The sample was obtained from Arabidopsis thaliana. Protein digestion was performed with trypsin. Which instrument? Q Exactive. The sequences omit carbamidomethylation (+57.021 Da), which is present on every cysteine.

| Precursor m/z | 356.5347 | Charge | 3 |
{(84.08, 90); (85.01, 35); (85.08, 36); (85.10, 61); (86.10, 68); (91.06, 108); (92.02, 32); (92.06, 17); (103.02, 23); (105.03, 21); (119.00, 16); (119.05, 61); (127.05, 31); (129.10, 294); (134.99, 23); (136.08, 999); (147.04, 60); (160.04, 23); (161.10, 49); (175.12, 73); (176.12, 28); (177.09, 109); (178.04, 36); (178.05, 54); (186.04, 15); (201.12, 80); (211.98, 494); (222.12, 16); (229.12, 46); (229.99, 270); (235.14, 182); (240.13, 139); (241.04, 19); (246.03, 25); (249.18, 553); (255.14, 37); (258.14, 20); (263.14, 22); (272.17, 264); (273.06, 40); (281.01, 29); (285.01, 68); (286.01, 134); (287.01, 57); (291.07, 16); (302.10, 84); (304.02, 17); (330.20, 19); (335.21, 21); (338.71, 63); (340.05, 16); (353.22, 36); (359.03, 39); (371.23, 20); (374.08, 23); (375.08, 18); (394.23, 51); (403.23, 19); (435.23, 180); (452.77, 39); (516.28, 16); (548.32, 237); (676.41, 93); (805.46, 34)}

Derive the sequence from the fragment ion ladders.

Precursor (3+) at m/z 356.5347: neutral mass 1066.582 Da.

y series, reading in from the C-terminus, initial value water plus a proton (19.018):
y1 175.12: +156.10 = R
y2 272.17: +97.05 = P
y3 435.23: +163.06 = Y
y4 548.32: +113.09 = L/I
y5 676.41: +128.09 = K
y6 805.46: +129.05 = E
Taking the last y ion from MH+ leaves 262.13 = a gap that fits V + Y (order open)

From these steps alone: <gap 262.13>EKLYPR. Read L as L or I.

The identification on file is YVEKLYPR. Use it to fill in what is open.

YV weighs 262.132, for the gap of 262.13.
Total: 1066.581 Da calculated, 1066.582 Da from the precursor.

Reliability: secure
Ions assigned: 175.12 is y(1)+ | 272.17 is y(2)+ | 435.23 is y(3)+ | 548.32 is y(4)+ | 676.41 is y(5)+ | 338.71 is y(5)++ | 805.46 is y(6)+ | 403.23 is y(6)++ | 452.77 is y(7)++ | 263.14 is b(2)+ | 255.14 is y(2)-NH3+ | 330.20 is y(5)-NH3++ | 394.23 is y(6)-H2O++ | 235.14 is a(2)+ | 201.12 is int(VE-CO) | 229.12 is int(VE) | 240.13 is int(EK-H2O) | 258.14 is int(EK) | 353.22 is int(EKL-H2O) | 371.23 is int(EKL) | 84.08 is Imm-K-NH3 | 86.10 is Imm-L/I | 136.08 is Imm-Y